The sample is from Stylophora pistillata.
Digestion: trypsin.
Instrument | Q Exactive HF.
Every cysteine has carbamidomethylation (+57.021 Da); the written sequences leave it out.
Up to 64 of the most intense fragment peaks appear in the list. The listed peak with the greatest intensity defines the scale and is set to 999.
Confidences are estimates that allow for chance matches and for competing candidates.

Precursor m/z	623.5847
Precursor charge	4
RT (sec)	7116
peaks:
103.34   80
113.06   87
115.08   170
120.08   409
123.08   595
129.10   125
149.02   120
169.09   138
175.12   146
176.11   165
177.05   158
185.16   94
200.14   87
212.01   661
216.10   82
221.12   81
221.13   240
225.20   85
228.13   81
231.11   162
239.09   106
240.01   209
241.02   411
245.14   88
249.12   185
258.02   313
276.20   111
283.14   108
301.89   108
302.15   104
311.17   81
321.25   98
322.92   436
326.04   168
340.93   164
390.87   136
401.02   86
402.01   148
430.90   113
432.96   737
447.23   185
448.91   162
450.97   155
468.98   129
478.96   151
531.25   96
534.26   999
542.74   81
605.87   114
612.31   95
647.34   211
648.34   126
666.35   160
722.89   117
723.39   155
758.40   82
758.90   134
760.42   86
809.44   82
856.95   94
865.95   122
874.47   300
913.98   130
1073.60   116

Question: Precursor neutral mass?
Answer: Take the m/z, subtract 1.00728, multiply what remains by 4, and you get 2490.310 Da.

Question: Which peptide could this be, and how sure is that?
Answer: FTAGATVINTAIEEAKNLLSSANR
Assignment confidence: high

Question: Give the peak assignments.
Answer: 534.26 -> y5+ | 120.08 -> F immonium | 874.47 -> y8+ | 221.13 -> a2+ | 647.34 -> y6+ | 447.23 -> y4+ | 249.12 -> b2+ | 231.11 -> b2-H2O+ | 666.35 -> y12++ | 723.39 -> y13++ iso1 | 175.12 -> y1+ | 758.90 -> y14++ iso1 | 913.98 -> b18-H2O++ | 648.34 -> b7+ | 865.95 -> y16++ | 722.89 -> y13++ | 1073.60 -> y10+ | 302.15 -> b3-H2O+ | 531.25 -> b6-H2O+ | 856.95 -> y16-H2O++ | 760.42 -> y7+ | 758.40 -> y14++ | 809.44 -> b16++

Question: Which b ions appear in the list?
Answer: b2, b7 and b16.

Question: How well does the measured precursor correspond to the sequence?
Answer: +0.8 ppm, based on a calculated m/z of 623.5842.

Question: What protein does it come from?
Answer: Matrilin-3 (MATN3, A0A2B4SV97), residues 107 to 130.